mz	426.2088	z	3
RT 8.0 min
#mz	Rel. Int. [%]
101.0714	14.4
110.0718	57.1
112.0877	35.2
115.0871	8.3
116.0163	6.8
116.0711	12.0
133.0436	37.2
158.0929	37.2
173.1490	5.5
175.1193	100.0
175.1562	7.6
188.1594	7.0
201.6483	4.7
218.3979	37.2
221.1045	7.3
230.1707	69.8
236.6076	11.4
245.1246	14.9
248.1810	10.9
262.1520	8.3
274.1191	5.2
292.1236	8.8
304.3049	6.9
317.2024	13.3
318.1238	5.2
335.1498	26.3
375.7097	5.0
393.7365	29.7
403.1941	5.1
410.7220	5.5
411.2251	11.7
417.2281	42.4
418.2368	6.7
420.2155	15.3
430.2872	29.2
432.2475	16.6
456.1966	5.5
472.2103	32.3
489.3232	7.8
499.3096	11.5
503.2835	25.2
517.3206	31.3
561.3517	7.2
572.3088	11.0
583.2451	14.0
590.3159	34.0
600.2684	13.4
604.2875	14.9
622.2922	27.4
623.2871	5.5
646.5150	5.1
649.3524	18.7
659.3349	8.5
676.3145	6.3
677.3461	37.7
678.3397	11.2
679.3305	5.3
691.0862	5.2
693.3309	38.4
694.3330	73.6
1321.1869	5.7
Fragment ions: 101.07: imm(Q) | 110.07: imm(H) | 112.09: imm(R-NH3) | 133.04: imm(C(cam)) | 158.09: y1-NH3 | 175.12: y1 | 230.17: intact tag | 236.61: y3++ | 292.12: y4-NH3++ | 317.20: b1 | 318.12: y2-NH3 | 335.15: y2 | 430.29: b2 | 472.21: y3 | 489.32: a3 | 499.31: b3-H2O | 517.32: b3 | 583.25: y4-NH3 | 600.27: y4 | 649.35: a4 | 659.33: b4-H2O | 677.35: b4
Possible identities:
1. (tmt)-SLSC(cam)QHC(cam)R, firm
Modified residues: a TMT 6/10/11-plex tag on the N-terminus, carbamidomethylation on C4 and carbamidomethylation on C7 | Elemental formula: C47[13C]4H86N17[15N]O16S2 | Calculated mass: 1275.6015 Da | Share of listed intensity explained: 52% | Bonds covered: 7 of 7 | Protein match: TNF receptor-associated factor (Traf2, B5DFH7) | Position in protein: 177-184 | Order not fixed by the main ion series: none

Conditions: The sample was obtained from Rattus norvegicus. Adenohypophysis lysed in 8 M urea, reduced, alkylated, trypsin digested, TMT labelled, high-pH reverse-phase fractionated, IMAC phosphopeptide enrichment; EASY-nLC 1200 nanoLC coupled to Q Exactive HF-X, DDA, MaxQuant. The sample: material: adenohypophysis; multiplexed conditions: negative control and GnRH (gonadorelin) treated. Protein digestion was performed with trypsin. Ion dissociation was performed by HCD.